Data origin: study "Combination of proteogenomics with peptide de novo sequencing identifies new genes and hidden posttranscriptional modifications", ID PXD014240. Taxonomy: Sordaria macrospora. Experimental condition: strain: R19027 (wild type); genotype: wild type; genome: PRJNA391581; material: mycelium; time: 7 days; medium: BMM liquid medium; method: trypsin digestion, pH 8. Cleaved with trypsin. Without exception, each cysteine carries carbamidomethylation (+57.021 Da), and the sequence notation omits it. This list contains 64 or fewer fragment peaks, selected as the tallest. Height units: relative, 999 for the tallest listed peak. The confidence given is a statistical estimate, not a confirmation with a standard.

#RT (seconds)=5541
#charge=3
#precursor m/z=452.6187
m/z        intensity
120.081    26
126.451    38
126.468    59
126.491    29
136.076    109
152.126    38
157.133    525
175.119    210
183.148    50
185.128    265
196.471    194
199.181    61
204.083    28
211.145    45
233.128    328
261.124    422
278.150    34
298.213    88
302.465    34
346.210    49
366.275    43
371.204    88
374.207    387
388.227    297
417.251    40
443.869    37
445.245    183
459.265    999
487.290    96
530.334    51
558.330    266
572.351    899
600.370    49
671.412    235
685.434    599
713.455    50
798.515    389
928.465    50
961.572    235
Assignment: AILPYLLLANVR
Certainty: 99%
Chemical formula: C65H110N16O15
Bonds covered: 9 of 11
Protein: DUF410 domain protein (SMACR_07550, A0A8S8ZUD2)
Protein positions: 191-202
Organism: Sordaria macrospora
Precursor neutral mass: 1354.834 Da
Assigned peaks: {"Y immonium": 136.076, "a2": 157.133, "y1": 175.119, "internal LP-CO": 183.148, "b2": 185.128, "internal LP": 211.145, "internal PY-CO": 233.128, "internal PY": 261.124, "b3": 298.213, "y3-NH3": 371.204, "internal LPY": 374.207, "y3": 388.227, "y4": 459.265, "internal ILPY": 487.290, "a5": 530.334, "b5": 558.330, "y5": 572.351, "b6": 671.412, "y6": 685.434, "y7": 798.515, "y8": 961.572}